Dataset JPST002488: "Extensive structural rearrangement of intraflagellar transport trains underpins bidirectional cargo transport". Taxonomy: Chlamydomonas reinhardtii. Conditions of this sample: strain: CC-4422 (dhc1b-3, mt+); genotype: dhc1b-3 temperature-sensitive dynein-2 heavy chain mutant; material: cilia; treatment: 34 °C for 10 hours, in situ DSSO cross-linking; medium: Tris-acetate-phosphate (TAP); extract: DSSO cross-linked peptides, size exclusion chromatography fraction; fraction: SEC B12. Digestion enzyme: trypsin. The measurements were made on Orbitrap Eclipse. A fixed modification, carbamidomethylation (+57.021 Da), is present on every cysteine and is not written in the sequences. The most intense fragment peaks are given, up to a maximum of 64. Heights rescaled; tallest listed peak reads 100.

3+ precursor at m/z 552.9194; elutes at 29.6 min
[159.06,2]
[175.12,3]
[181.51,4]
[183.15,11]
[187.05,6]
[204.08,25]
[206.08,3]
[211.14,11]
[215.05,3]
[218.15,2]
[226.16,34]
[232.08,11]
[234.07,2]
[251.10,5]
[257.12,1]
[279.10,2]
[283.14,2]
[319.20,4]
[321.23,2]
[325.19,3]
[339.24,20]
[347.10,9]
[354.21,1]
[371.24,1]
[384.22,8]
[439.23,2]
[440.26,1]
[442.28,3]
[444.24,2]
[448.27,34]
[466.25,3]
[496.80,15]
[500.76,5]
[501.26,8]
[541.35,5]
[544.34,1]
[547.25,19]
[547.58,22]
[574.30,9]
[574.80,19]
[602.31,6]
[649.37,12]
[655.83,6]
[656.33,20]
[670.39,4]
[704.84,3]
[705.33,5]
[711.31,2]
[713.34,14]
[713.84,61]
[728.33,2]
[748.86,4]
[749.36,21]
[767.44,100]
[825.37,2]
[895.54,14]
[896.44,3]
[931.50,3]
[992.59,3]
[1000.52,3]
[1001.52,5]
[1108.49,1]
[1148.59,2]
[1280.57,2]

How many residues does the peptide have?
It has 14 residues.

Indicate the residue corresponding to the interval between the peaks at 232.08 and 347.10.
gap=115.02; residue=aspartate (D); residue mass=115.03

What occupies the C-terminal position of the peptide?
Lysine, i.e. K.

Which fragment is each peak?
204.08 a2
218.15 y2
232.08 b2
319.20 y3
347.10 b3
500.76 y9^2+
574.30 y10^2+
602.31 y6
655.83 y11^2+
711.31 b12-18^2+
713.34 y12^2+
748.86 y13^2+
1000.52 y9

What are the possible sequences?
CADYFNQRPGETAK (99%)

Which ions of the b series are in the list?
b2 and b3.

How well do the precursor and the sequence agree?
A theoretical m/z of 552.9193 puts the error at +0.1 ppm.

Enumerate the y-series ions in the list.
y2, y3, y6, y9, y10, y11, y12 and y13.

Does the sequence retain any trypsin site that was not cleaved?
No.